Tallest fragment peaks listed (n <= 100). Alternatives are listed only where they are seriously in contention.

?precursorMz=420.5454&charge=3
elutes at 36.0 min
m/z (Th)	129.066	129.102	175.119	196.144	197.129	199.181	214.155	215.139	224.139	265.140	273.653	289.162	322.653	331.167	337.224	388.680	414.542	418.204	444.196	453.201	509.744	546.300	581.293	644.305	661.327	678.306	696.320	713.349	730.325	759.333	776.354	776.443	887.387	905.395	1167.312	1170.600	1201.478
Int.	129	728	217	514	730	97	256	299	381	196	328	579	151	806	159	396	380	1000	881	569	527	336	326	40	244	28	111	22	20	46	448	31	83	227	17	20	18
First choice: QLLEDDKENR, very strong
Elemental formula: C51H86N16O21; Theoretical neutral mass: 1258.6153 Da; Protein: Poly [ADP-ribose] polymerase 1 (PARP1, P09874); Protein positions: 573-582; Organism: Homo sapiens; Measured neutral mass: 1258.614 Da; Order taken from the database: Q1-L2
Assigned peaks:
418.204,y3
444.196,y7-H2O^2+
331.167,y5^2+
289.162,y2
453.201,y7^2+
509.744,y8^2+
776.354,y6
388.680,y6^2+
224.139,b2-H2O
414.542,parent-H2O^3+
546.300,y4
273.653,y4^2+
581.293,b5-H2O
214.155,a2
661.327,y5
905.395,y7
175.119,y1
265.140,y4-NH3^2+
337.224,b3-H2O
322.653,y5-NH3^2+
696.320,b6-H2O
887.387,y7-H2O
759.333,y6-NH3
644.305,y5-NH3

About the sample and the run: Material from Homo sapiens was analysed. The sample: strain: MDA-MB-231; material: cell lysate; extract: RNA pull-down with biotinylated antisense probe, on-bead tryptic digest. The protein sample was treated with trypsin for digestion. Measured on Orbitrap Exploris 480 (HCD).